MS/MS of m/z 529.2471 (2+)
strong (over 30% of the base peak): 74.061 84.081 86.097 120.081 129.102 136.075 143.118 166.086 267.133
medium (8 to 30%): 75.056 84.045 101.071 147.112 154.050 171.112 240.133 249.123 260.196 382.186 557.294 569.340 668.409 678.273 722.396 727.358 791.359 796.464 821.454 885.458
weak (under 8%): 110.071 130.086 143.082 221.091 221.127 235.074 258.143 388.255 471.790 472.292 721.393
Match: SM[Oxidation]KEEGITF (99%)
PTMs: oxidation on M2; Formula: C45H72N10O17S; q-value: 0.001; Protein match: Signal transducing adapter molecule 2 (STAM2, O75886); Observed mass: 1056.480 Da
Marked peaks: y(1) 166.086, y(2) 267.133, b(2) 235.074, b(6) 678.273, b(7) 791.359, y(2)-H2O 249.123, b(7)-CH4SO 727.358, Imm-T 74.061, Imm-E-H2O 84.045, Imm-K-NH3 84.081, Imm-L/I 86.097, Imm-F 120.081

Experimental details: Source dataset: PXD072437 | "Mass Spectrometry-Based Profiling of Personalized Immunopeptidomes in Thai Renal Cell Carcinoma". Organism: Homo sapiens. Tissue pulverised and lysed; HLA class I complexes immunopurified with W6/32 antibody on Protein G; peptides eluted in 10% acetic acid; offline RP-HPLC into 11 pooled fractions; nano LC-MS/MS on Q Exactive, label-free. Sample details: material: kidney tumour tissue; clinical group: renal cell carcinoma; extract: HLA class I immunopeptides (W6/32 immunoprecipitation); fraction: 3. These peptides were analyzed without prior protease digestion. The spectra were recorded on Q Exactive HF.